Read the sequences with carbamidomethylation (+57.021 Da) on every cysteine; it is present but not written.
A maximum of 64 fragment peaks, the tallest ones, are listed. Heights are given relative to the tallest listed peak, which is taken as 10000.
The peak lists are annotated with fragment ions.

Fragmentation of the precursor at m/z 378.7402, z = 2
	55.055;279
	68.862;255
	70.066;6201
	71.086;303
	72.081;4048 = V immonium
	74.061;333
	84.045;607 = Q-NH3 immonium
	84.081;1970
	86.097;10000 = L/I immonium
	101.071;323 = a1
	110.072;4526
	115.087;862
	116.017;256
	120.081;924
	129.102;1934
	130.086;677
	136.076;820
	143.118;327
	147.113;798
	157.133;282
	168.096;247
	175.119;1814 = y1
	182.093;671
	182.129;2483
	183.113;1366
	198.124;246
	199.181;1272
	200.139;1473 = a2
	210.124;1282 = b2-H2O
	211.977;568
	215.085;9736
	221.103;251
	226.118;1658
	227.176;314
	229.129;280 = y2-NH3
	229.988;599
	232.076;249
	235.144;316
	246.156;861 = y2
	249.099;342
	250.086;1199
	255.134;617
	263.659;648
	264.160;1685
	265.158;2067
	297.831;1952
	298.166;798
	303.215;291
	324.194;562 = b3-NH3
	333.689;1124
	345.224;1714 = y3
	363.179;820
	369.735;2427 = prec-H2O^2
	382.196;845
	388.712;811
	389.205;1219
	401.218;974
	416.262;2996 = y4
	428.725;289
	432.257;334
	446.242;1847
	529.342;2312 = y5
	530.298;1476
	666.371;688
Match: QVIAVAR
Match confidence: 80%
Neutral mass: 755.466 Da

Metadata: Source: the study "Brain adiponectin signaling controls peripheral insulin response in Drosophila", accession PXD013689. Organism of origin: Drosophila melanogaster. Recorded for this sample: material: whole larvae lysate; extract: anti-Myc immunoprecipitation. Proteins were cut into peptides with trypsin. Acquisition was done on Q Exactive.